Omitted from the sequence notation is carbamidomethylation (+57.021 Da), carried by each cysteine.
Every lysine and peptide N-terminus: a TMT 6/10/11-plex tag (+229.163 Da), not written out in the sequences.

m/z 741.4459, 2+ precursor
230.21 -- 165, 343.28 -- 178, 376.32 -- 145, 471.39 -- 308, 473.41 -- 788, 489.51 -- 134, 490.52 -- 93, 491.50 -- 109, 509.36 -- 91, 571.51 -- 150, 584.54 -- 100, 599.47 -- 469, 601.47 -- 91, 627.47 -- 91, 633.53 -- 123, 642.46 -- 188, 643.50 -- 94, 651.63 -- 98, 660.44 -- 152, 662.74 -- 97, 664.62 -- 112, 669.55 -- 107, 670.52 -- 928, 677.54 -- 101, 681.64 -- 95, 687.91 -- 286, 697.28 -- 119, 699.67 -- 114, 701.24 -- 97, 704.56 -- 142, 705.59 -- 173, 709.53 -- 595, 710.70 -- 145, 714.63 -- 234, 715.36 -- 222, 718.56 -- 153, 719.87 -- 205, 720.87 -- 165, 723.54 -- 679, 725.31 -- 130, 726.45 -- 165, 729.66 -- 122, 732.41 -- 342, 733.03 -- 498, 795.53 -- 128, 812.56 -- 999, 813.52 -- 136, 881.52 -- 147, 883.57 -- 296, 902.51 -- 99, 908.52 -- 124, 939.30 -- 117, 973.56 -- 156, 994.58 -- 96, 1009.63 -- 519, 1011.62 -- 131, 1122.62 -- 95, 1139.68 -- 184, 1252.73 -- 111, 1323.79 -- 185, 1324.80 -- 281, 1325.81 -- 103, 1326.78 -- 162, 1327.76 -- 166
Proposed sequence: LQQAPNQPK
Reliability: 0.99
Formula: C60[13C]8H114N16[15N]2O18; Error: +0.3 ppm; Intensity explained: 47%; Backbone bonds with an ion: 8 of 8; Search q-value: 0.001; Organism: Mus musculus
Identified fragments: {"343.28": "b1", "376.32": "y1", "471.39": "b2", "473.41": "y2", "571.51": "a3", "599.47": "b3", "601.47": "y3", "642.46": "a4", "670.52": "b4", "715.36": "y4", "732.41": "precursor-H2O^2", "795.53": "y5-NH3", "812.56": "y5", "813.52": "y5 M+1", "881.52": "b6", "883.57": "y6", "994.58": "y7-NH3", "1009.63": "b7", "1011.62": "y7", "1122.62": "y8-NH3", "1139.68": "y8"}

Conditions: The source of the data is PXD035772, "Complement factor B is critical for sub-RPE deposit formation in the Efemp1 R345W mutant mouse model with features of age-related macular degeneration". Material from Mus musculus was analysed. The digest was prepared with trypsin. Instrument: Orbitrap Fusion Lumos, CID. Fragments were measured at unit resolution, so match them within 0.5 m/z.